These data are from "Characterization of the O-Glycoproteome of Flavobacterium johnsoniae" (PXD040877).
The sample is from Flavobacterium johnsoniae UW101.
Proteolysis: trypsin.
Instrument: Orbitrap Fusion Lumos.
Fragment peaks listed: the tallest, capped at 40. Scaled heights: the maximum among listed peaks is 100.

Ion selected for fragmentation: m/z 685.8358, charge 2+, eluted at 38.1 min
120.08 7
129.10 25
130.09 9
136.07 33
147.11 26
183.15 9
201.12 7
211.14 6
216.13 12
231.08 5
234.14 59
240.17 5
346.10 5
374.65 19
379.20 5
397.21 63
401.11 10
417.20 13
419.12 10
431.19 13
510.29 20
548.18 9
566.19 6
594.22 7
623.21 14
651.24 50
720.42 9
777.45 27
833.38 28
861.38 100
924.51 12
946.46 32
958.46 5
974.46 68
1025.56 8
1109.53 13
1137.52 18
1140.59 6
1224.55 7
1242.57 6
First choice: M(+15.99)T(-18.01)DTFGPIIYSK
Confidence: 0.85
Elemental formula: C63H95N13O19S; Monoisotopic mass: 1369.6588 Da; Matched intensity: 85%; Protein's organism: Flavobacterium johnsoniae; Observed mass: 1369.657 Da
Explained peaks: {"y1": 147.11, "y2": 234.14, "y3": 397.21, "y4": 510.29, "y6": 720.42, "y7": 777.45, "y8": 924.51, "y9": 1025.56, "y10": 1140.59, "b2": 231.08, "b3": 346.10, "b5": 594.22, "b6": 651.24, "b8": 861.38, "b9": 974.46, "b10": 1137.52, "b11": 1224.55, "y1-H2O": 129.10, "y1-NH3": 130.09, "y2-H2O": 216.13, "y3-H2O": 379.20, "a8": 833.38, "a9": 946.46, "a10": 1109.53, "int(PI-CO)": 183.15, "int(PI)": 211.14, "immonium F": 120.08, "immonium Y": 136.07}